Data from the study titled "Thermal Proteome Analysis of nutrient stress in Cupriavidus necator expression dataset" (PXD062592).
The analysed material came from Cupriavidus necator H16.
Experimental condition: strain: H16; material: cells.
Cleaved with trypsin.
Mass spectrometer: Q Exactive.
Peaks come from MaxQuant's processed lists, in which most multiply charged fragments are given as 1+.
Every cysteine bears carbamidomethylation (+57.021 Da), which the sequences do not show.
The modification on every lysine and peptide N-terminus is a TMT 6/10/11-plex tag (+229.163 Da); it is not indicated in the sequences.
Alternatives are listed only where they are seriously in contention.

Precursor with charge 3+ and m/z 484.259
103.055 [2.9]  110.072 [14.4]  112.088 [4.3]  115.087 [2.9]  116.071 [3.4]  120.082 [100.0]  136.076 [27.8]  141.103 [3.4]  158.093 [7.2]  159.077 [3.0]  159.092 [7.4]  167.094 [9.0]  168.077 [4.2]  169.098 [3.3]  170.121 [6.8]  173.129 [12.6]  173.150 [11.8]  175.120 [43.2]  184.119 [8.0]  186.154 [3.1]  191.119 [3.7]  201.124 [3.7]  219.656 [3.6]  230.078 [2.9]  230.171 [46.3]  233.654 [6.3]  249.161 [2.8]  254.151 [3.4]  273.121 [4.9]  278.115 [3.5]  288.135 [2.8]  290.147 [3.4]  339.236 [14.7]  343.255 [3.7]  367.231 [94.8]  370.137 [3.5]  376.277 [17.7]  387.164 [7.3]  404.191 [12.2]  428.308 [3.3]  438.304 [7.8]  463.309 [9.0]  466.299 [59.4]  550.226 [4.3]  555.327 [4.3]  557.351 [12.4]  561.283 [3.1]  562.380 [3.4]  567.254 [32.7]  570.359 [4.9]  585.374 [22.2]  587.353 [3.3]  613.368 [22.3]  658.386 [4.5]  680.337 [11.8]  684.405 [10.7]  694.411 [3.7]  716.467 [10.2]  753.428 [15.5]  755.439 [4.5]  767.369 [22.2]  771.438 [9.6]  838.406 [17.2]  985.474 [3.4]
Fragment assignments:
ion	m/z
immonium F	120.082
b1	367.231
b2	466.299
cleaved tag	230.171
y1	175.120
y4	567.254
immonium Y	136.076
b3	613.368
y6	767.369
a3	585.374
y7	838.406
b5-H2O	753.428
a1	339.236
immonium H	110.072
int SL-CO	173.129
y3	404.191
y5	680.337
b4	684.405
b5	771.438
b1++	184.119
a2	438.304
y3-NH3	387.164
y1-NH3	158.093
b2++	233.654
y2-NH3	273.121
immonium R-NH3	112.088
y4-NH3	550.226
int SL	201.124
int YN	278.115
y8	985.474
y2	290.147
int AS	159.077
int ND	230.078
Matches: {"HVFASLYNDR": "99%"}
Modifications: only the fixed ones | Chemical formula: C63[13C]4H100N17[15N]O18 | Share of listed intensity explained: 80%